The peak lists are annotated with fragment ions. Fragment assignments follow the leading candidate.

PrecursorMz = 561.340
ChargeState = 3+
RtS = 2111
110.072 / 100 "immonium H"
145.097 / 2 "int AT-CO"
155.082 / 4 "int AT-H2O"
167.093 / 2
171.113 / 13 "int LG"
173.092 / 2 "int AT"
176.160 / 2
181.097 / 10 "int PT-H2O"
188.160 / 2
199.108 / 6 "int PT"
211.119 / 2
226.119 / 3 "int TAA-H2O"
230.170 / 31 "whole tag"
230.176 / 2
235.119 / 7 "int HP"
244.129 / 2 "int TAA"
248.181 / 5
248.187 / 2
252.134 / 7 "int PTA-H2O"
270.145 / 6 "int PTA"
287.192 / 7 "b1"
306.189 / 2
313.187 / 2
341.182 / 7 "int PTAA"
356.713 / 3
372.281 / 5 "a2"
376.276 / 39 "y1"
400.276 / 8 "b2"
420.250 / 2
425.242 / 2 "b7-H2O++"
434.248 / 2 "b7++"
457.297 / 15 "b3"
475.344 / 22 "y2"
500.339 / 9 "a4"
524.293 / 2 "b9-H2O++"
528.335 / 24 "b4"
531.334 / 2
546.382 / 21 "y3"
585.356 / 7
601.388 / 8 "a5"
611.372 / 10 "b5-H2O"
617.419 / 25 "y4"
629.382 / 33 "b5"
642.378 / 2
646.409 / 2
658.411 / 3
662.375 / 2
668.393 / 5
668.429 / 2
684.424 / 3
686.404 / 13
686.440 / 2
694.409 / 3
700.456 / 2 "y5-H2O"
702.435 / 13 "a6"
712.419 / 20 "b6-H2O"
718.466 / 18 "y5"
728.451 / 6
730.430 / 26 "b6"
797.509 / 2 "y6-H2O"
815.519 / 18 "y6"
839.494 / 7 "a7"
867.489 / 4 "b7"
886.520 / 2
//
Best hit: (+229.16)-GLGATTHPTAAVK(+229.16)
Confidence: near certain
Other contenders: none found
PTMs: a TMT 6/10/11-plex tag on the N-terminus and a TMT 6/10/11-plex tag on K13
Molecular formula: C69[13C]8H130N18[15N]2O21
Cleavages seen: 12 of 12
Species: Homo sapiens
Order not fixed by the main ion series: none

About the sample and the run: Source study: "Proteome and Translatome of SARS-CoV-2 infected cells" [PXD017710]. Derived from Homo sapiens. enzyme=trypsin. The measurements used Q Exactive HF as the mass spectrometer and HCD for fragmentation.